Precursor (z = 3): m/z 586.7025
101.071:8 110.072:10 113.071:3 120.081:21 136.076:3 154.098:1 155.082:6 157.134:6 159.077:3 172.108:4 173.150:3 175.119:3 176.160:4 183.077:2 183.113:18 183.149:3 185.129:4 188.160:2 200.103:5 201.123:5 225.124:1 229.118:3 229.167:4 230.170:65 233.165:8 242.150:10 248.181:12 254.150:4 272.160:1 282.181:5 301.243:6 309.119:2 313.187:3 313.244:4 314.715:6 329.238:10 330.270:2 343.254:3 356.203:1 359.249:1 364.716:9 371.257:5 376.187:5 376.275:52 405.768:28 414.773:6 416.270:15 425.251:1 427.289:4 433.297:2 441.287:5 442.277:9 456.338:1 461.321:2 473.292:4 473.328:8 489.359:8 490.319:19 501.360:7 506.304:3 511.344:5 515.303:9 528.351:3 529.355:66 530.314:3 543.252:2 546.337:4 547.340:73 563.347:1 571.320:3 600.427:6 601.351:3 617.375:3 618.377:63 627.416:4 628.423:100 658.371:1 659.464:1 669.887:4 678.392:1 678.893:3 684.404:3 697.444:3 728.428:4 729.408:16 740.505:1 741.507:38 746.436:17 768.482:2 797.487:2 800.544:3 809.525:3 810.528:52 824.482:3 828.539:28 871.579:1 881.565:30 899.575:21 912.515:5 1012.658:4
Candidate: [+229.1629]-VSLVLSALQAGNK[+229.1629], 0.99
Theoretical neutral mass: 1757.0817 Da | Precursor error: +2.3 ppm | Share of listed intensity explained: 74% | Bonds covered: 12 of 12 | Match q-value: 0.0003
Annotated peaks: {"101.071": "immonium Q", "157.134": "int. AL-CO", "159.077": "int. SA", "172.108": "int. QA-CO", "183.113": "int. SL-H2O", "185.129": "int. AL", "200.103": "int. QA", "201.123": "int. SL", "230.170": "cleaved tag", "242.150": "int. LQ", "254.150": "int. LSA-H2O", "272.160": "int. LSA", "301.243": "a1", "313.187": "int. ALQ", "329.238": "b1", "359.249": "y1-NH3", "376.275": "y1", "416.270": "b2", "473.292": "y2-NH3", "490.319": "y2", "501.360": "a3", "511.344": "b3-H2O", "529.355": "b3", "530.314": "y3-NH3", "547.340": "y3", "600.427": "a4", "601.351": "y4-NH3", "618.377": "y4", "628.423": "b4", "729.408": "y5-NH3", "741.507": "b5", "746.436": "y5", "800.544": "a6", "810.528": "b6-H2O", "828.539": "b6", "871.579": "a7", "881.565": "b7-H2O", "899.575": "b7", "1012.658": "b8"}

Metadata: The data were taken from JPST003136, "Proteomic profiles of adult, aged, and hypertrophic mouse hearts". Material from Mus musculus was analysed. Experimental condition: strain: C57BL/6J; material: heart left ventricle. Proteolysis was carried out with trypsin. These are HCD spectra acquired on Q Exactive.